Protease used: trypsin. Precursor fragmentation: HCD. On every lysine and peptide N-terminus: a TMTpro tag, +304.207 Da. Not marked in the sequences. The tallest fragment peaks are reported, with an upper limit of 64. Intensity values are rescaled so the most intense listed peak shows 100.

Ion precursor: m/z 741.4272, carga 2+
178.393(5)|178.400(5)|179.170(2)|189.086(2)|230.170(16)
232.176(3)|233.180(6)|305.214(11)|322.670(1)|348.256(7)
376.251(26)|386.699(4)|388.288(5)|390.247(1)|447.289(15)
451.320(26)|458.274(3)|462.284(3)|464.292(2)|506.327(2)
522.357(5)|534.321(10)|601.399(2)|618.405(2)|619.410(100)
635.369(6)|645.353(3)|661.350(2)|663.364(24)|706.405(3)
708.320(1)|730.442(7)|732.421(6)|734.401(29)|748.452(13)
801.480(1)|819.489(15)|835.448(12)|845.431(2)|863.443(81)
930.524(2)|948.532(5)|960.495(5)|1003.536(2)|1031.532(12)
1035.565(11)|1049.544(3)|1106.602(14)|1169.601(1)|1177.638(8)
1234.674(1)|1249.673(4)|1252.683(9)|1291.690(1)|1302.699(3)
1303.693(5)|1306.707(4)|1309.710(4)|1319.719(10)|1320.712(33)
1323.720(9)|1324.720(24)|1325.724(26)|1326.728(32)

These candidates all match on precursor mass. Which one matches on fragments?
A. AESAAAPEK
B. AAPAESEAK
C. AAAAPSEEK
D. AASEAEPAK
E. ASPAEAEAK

D. b and y ions matched to peaks: 8 for A, 8 for B, 6 for C, 16 for D and 6 for E.

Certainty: confident, 99%
Assigned peaks: 451.320 -> y1 +K, 522.357 -> y2 +A, 619.410 -> y3 +P, 748.452 -> y4 +E, 819.489 -> y5 +A, 948.532 -> y6 +E, 1035.565 -> y7 +S, 1106.602 -> y8 +A, 376.251 -> b1 +A, 447.289 -> b2 +A, 534.321 -> b3 +S, 663.364 -> b4 +E, 734.401 -> b5 +A, 863.443 -> b6 +E, 960.495 -> b7 +P, 1031.532 -> b8 +A, 601.399 -> y3-18, 730.442 -> y4-18, 801.480 -> y5-18, 930.524 -> y6-18, 645.353 -> b4-18, 845.431 -> b6-18, 348.256 -> a1, 506.327 -> a3, 635.369 -> a4, 706.405 -> a5, 835.448 -> a6, 1003.536 -> a8, 732.421 -> precursor-18(2+), 305.214 -> whole tag